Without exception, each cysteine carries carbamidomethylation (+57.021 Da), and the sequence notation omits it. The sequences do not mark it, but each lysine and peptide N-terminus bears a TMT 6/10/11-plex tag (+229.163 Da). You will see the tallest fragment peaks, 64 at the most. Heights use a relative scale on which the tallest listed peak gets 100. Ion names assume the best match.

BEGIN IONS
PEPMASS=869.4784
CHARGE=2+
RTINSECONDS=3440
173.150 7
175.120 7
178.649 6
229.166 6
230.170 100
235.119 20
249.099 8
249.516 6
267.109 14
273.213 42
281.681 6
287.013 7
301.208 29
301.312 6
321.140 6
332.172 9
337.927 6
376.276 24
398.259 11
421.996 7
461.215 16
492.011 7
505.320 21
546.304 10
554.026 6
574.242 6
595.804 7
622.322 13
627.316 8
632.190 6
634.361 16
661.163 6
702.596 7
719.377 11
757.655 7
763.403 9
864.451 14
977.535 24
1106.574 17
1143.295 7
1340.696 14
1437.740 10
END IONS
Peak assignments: 376.276 is y1, 505.320 is y2, 634.361 is y3, 763.403 is y4, 864.451 is y5, 977.535 is y6, 1106.574 is y7, 622.322 is y8(2+), 1340.696 is y9, 1437.740 is y10, 719.377 is y10(2+), 301.208 is b1, 398.259 is b2, 273.213 is a1, 235.119 is internal-PH, 249.099 is internal-HE-18, 267.109 is internal-HE, 332.172 is internal-PPH, 461.215 is internal-PPHE, 230.170 is tag ion
Assignment: APPHELTEEEK
Conf.: 99%
Calculated monoisotopic mass: 1736.9351 Da
Precursor mass error: +4.1 ppm
Explained intensity: 74%
Protein: Cytoplasmic dynein 1 intermediate chain 2 (Dync1i2, O88487)
Residues whose order the peaks leave open: none

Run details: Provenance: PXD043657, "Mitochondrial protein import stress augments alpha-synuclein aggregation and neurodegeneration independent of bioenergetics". Species of origin: Mus musculus. Recorded for this sample: material: spinal cord, Triton X-100 insoluble fraction; extract: 0.5% Triton X-100 insoluble fraction. Protein cleavage by trypsin. Data acquired on Orbitrap Fusion Lumos.